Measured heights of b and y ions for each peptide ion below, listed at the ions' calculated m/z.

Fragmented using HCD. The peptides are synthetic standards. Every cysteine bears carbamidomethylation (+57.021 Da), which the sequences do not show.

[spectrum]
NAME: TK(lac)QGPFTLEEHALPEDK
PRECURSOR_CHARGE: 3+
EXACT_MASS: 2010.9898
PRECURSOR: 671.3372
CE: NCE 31
147.1128;0.488 [y1]
244.1292;0.127 [b4++]
262.1397;0.344 [y2]
302.1711;0.932 [b2]
405.2112;0.068 [y7++]
430.2296;0.264 [b3]
469.7325;0.031 [y8++]
487.2511;0.045 [b4]
488.2351;1.000 [y4]
534.2538;0.115 [y9++]
590.7958;0.009 [y10++]
601.3192;0.178 [y5]
641.3197;0.007 [y11++]
670.8277;0.584 [b11++]
706.3463;0.055 [b12++]
731.3723;0.006 [b6]
763.3803;0.155 [y13++]
791.8910;0.074 [y14++]
809.4152;0.207 [y7]
832.4199;0.074 [b7]
855.9203;0.107 [y15++]
938.4578;0.040 [y8]
945.5040;0.014 [b8]
955.9783;0.010 [y16++]
1067.5004;0.123 [y9]
1180.5845;0.194 [y10]
1203.5892;0.010 [b10]
1281.6321;0.121 [y11]
1524.7693;0.034 [b13]
1525.7533;0.019 [y13]

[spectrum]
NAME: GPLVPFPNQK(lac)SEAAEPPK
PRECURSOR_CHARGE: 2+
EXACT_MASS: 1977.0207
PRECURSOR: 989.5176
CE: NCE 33
147.1128;1.000 [y1]
155.0815;0.241 [b2]
244.1656;0.468 [y2]
268.1656;0.386 [b3]
341.2183;0.641 [y3]
367.2340;0.286 [b4]
470.2609;0.253 [y4]
541.2980;0.704 [y5]
612.3351;0.241 [y6]

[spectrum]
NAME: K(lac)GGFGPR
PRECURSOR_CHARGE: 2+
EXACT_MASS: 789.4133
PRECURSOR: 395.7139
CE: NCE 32
175.1190;0.105 [y1]
238.6344;0.004 [y4++]
258.1448;0.140 [b2]
272.1717;0.068 [y2]
295.6559;0.001 [y6++]
315.1663;0.158 [b3]
329.1932;0.205 [y3]
462.2347;0.024 [b4]
476.2616;0.122 [y4]
519.2562;0.012 [b5]
533.2831;0.445 [y5]
590.3045;1.000 [y6]
616.3090;0.004 [b6]

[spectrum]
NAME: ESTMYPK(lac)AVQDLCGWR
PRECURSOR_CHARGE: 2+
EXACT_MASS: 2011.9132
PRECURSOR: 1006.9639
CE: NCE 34
175.1190;0.724 [y1]
217.0819;0.136 [b2]
318.1296;1.000 [b3]
418.2197;0.336 [y3]
449.1701;0.156 [b4]

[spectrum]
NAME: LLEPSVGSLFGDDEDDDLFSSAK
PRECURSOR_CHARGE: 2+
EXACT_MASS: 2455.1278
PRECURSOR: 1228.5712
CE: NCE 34
147.1128;0.367 [y1]
218.1499;0.209 [y2]
227.1754;0.813 [b2]
305.1819;0.299 [y3]
356.2180;0.178 [b3]
392.2140;0.668 [y4]
539.2824;0.592 [y5]
652.3665;0.502 [y6]
767.3934;0.210 [y7]
783.4247;0.127 [b8]
882.4203;0.375 [y8]
997.4473;0.426 [y9]
1126.4899;0.290 [y10]
1241.5168;0.379 [y11]
1356.5437;0.196 [y12]
1413.5652;1.000 [y13]
1560.6337;0.797 [y14]
1673.7177;0.190 [y15]
1817.7712;0.345 [y17]

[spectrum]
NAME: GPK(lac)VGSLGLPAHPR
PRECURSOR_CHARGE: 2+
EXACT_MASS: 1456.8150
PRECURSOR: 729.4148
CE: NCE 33
155.0815;0.081 [b2]
175.1190;0.174 [y1]
272.1717;0.191 [y2]
355.1976;0.964 [b3]
356.2054;0.105 [b7++]
409.2306;0.037 [y3]
454.2660;0.160 [b4]
511.2875;0.043 [b5]
525.3031;0.018 [b11++]
577.3205;0.428 [y5]
690.4045;0.052 [y6]
700.9041;0.029 [y13++]
711.4036;0.027 [b7]
747.4260;0.392 [y7]
768.4250;0.014 [b8]
860.5101;0.151 [y8]
881.5091;0.028 [b9]
947.5421;0.166 [y9]
1004.5636;1.000 [y10]
1103.6320;0.569 [y11]
1186.6578;0.067 [b12]
1303.7480;0.098 [y12]

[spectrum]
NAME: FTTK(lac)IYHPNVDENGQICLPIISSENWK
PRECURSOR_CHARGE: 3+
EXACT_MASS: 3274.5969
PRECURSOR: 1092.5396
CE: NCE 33
147.1128;0.073 [y1]
249.1234;0.083 [b2]
333.1921;0.100 [y2]
447.2350;0.058 [y3]
537.2849;0.050 [y9++]
663.3097;0.126 [y5]
750.3417;0.417 [y6]
844.8994;0.065 [b14++]
863.4258;0.250 [y7]
963.4935;0.125 [b7]
976.5098;0.132 [y8]
1073.5626;1.000 [y9]
1186.6466;0.102 [y10]
1273.6576;0.091 [b10]
1388.6844;0.065 [b11]
1816.8501;0.067 [b15]

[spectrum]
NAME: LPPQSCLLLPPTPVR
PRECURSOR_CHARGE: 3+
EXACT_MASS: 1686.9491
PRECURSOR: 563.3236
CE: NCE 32
175.1190;0.387 [y1]
186.1237;0.058 [y3++]
211.1441;0.126 [b2]
308.1969;0.161 [b3]
333.7003;0.891 [y6++]
371.2401;0.179 [y3]
390.2423;0.006 [y7++]
472.2878;0.101 [y4]
569.3406;0.660 [y5]
583.3417;0.025 [y10++]
666.3933;1.000 [y6]
683.3181;0.198 [b6]
779.4774;0.053 [y7]
796.4022;0.418 [b7]
909.4863;0.321 [b8]
1022.5703;0.139 [b9]

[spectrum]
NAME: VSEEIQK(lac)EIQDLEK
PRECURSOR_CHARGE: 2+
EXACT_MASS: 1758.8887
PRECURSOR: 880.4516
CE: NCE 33
147.1128;0.303 [y1]
187.1077;0.199 [b2]
276.1554;0.208 [y2]
316.1503;0.260 [b3]
389.2395;0.246 [y3]
445.1929;0.615 [b4]
504.2664;0.512 [y4]
558.2770;0.155 [b5]
632.3250;0.470 [y5]
686.3356;0.142 [b6]
745.4091;0.504 [y6]
874.4517;0.808 [y7]
1074.5677;1.000 [y8]
1202.6263;0.757 [y9]
1315.7103;0.419 [y10]
1444.7529;0.127 [y11]